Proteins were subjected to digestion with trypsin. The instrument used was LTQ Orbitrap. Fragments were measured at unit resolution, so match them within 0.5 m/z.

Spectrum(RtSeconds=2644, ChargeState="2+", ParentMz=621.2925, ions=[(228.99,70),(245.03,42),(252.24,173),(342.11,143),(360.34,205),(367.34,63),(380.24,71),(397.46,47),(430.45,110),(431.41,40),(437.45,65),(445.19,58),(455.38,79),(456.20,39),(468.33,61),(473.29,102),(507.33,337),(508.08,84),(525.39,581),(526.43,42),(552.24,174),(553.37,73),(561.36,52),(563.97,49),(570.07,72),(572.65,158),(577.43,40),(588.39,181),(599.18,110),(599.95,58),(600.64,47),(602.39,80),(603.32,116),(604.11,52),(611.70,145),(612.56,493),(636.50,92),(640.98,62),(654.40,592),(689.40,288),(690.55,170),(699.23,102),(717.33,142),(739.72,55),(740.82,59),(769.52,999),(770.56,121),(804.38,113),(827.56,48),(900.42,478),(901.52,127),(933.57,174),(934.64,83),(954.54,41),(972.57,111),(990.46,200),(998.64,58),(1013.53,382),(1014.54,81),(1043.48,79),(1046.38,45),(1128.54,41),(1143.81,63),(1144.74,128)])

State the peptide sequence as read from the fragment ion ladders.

The precursor, m/z 621.2925 with charge state 2+, has neutral mass 1240.570 Da.

y ladder as read from the C-terminus, with water plus a proton (19.018) as the base:
y 252.24: +233.22 = a gap that this step does not resolve
y 367.34: +115.10 = D
y 468.33: +100.99 = T
y 525.39: +57.06 = G
y 654.40: +129.01 = E
y 769.52: +115.12 = D
y 900.42: +130.90 = M
y 1013.53: +113.11 = L/I
y 1128.54: +115.01 = D
Taking the last y ion from MH+ leaves 113.04 = L/I

Beginning at a proton (1.007), read the b ions from the N-terminus:
b 473.29: +472.28 = a gap that this step does not resolve
b 588.39: +115.10 = D
b 717.33: +128.94 = E
b 990.46: +273.13 = a gap that could be C(+57.02) + L/I, or S + W
What is left from the last b ion to MH+ less water: 233.11 = a gap that this step does not resolve

From these steps alone: LDLMDEGTD(233.22 Da). L = Leu or Ile.

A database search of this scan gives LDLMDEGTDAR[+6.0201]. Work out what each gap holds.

AR[+6.0201] accounts for the 233.22 gap (calc. 233.158).
Whole peptide: calculated 1240.570 Da, measured 1240.570.

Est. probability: 0.99
Annotation: y2 +AR[+6.0201] at 252.24, y3 +D at 367.34, y4 +T at 468.33, y5 +G at 525.39, y6 +E at 654.40, y7 +D at 769.52, y8 +M at 900.42, y9 +L at 1013.53, y9++ at 507.33, y10 +D at 1128.54, b4 at 473.29, b5 +D at 588.39, b6 +E at 717.33, b9 +GTD at 990.46, b4-H2O at 455.38, b10-H2O at 1043.48, a6 at 689.40, p-H2O++ at 612.56, y5 M+1 at 526.43, y7 M+1 at 770.56, y8 M+1 at 901.52, y9 M+1 at 1014.54